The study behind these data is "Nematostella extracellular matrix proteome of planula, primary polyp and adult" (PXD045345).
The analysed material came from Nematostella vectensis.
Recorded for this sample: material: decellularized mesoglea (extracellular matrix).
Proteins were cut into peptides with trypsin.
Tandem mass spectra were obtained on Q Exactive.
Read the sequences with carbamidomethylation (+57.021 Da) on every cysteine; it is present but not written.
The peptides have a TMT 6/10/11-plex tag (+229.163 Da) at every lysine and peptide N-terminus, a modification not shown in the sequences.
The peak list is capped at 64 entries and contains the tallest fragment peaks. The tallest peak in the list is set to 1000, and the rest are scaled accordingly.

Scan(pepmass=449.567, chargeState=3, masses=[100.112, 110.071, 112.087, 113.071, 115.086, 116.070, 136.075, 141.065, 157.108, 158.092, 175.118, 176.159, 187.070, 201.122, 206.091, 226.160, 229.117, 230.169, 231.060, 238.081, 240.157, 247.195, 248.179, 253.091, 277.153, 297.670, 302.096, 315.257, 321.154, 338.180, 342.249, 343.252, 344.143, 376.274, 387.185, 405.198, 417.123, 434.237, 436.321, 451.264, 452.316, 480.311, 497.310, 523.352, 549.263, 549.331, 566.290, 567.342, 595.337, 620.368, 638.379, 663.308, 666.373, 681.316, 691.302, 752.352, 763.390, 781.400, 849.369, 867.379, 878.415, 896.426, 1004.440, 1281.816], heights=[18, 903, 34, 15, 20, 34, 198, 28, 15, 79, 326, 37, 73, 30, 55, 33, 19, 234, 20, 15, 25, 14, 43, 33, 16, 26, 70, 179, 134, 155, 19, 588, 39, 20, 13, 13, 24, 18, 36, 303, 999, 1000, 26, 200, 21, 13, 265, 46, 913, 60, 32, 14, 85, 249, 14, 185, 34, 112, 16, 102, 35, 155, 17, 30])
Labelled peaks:
175.118,y1+ +R
338.180,y2+ +Y
451.264,y3+ +L
566.290,y4+ +D
681.316,y5+ +D
752.352,y6+ +A
867.379,y7+ +D
1004.440,y8+ +H
343.252,b1+ +L
480.311,b2+ +H
595.337,b3+ +D
666.373,b4+ +A
781.400,b5+ +D
896.426,b6+ +D
157.108,y1-H2O+
158.092,y1-NH3+
321.154,y2-NH3+
434.237,y3-NH3+
549.263,y4-NH3+
663.308,y5-H2O+
849.369,y7-H2O+
763.390,b5-H2O+
878.415,b6-H2O+
315.257,a1+
452.316,a2+
567.342,a3+
638.379,a4+
187.070,internal DA
201.122,internal DL-CO
229.117,internal DL
231.060,internal DD
253.091,internal HD
277.153,internal LY
302.096,internal DAD
344.143,internal DDL
417.123,internal DADD
110.071,imm(H)
112.087,imm(R-NH3)
136.075,imm(Y)
230.169,tag ion
Peptide: LHDADDLYR 99%
Calculated monoisotopic mass: 1345.6829 Da; Matched intensity: 91%; Bonds covered: 8 of 8; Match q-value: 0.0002; From protein: Spectrin beta chain (NEMVEDRAFT_v1g165235, A7S1C0); Residues: 1887-1895; Precursor neutral mass: 1345.679 Da; Residues the ladder does not order: none